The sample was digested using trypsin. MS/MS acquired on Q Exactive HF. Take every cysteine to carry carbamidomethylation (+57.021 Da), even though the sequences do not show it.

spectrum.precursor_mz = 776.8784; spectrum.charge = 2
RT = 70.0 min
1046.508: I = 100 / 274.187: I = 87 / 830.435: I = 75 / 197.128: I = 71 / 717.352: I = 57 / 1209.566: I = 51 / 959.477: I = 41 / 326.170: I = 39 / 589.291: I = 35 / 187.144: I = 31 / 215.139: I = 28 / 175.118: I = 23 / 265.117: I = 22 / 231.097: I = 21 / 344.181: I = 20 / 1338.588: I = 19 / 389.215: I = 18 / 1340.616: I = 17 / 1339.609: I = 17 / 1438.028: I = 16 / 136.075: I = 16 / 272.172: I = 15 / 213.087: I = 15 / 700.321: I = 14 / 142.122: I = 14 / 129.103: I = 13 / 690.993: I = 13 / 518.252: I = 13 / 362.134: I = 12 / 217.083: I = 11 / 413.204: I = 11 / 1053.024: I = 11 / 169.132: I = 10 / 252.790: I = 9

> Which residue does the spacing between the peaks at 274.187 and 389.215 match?
Observed difference: 115.028. Matching residue: aspartate (D). Residue mass: 115.027.

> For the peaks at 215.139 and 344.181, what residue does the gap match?
Here the gap is 129.042, a match for glutamate (E) with its residue mass of 129.043.

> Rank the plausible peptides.
#1 LTEYSELQAEDVR (0.99)

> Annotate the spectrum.
175.118: y1+ | 274.187: y2+ | 389.215: y3+ | 518.252: y4+ | 589.291: y5+ | 717.352: y6+ | 830.435: y7+ | 959.477: y8+ | 1046.508: y9+ | 1209.566: y10+ | 215.139: b2+ | 344.181: b3+ | 700.321: y6-NH3+ | 197.128: b2-H2O+ | 326.170: b3-H2O+ | 187.144: a2+ | 213.087: int(TE-H2O) | 217.083: int(SE) | 231.097: int(TE) | 136.075: imm. Y

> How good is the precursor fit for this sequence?
The calculated value is m/z 776.8781, and the resulting error is +0.4 ppm.

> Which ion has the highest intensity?
The annotation at m/z 1046.508 is y9+, which stands for the last 9 residues (SELQAEDVR), charge 1+.

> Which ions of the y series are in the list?
y1, y2, y3, y4, y5, y6, y7, y8, y9 and y10.